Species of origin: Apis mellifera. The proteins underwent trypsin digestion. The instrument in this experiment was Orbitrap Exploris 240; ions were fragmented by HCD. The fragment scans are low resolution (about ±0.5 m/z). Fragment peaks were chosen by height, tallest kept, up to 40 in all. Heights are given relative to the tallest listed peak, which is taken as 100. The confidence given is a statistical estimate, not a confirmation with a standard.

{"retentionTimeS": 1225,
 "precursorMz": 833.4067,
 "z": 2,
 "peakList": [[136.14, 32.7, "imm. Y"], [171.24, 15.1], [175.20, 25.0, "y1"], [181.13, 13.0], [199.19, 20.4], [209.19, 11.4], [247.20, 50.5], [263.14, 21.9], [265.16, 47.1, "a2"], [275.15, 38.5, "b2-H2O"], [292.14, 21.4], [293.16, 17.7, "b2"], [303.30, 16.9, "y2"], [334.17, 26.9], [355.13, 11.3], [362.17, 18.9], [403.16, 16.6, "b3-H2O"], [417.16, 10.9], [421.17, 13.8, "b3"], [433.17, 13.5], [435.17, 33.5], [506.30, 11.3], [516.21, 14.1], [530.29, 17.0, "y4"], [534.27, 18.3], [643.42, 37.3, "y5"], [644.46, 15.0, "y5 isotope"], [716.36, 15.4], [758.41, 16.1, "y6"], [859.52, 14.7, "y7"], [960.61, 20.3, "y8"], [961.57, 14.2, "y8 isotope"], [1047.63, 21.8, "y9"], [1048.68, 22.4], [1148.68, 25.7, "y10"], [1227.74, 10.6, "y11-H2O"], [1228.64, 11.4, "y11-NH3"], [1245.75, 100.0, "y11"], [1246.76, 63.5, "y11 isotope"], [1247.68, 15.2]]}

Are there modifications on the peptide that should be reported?
No, none to report.

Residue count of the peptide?
14 residues.

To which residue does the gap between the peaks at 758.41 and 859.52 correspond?
The gap comes to 101.11. The residue that fits is threonine (T), residue mass 101.05.

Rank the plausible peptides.
EYQPTSTTDINIQR 99%

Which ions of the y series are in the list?
y1, y2, y4, y5, y6, y7, y8, y9, y10 and y11.

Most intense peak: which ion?
m/z 1245.75 corresponds to y11, i.e. the last 11 residues (PTSTTDINIQR), charge 1+.

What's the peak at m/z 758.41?
m/z 758.41 is y6: the last 6 residues (DINIQR), charge 1+.